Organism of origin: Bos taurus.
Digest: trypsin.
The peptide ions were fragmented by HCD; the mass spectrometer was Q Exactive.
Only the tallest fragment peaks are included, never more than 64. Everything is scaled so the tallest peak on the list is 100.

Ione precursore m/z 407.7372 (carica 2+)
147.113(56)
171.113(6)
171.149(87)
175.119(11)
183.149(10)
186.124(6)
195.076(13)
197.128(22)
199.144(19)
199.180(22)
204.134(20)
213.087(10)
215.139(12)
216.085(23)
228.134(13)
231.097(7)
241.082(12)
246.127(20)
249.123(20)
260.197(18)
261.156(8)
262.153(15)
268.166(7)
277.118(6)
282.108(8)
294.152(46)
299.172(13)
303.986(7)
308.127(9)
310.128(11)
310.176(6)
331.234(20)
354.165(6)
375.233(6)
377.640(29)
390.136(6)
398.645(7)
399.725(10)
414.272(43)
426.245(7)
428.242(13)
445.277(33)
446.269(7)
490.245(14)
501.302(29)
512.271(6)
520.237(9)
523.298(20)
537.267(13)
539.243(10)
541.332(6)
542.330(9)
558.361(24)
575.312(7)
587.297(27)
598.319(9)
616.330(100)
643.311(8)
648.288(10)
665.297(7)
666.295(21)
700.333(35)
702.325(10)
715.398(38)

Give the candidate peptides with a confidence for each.
- VVDSPLGK - 99%

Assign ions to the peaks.
y6 616.33
a2 171.15
y1 147.11
y4 414.27
y7 715.40
y5 501.30
y2 204.13
b2 199.14
y6-H2O 598.32
int(PLG) 268.17
y2-H2O 186.12

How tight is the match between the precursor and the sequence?
A theoretical m/z of 407.7371 puts the error at +0.3 ppm.

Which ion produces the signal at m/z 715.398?
m/z 715.398 is due to y7, that is, the last 7 residues (VDSPLGK), charge 1+.

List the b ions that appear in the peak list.
b2.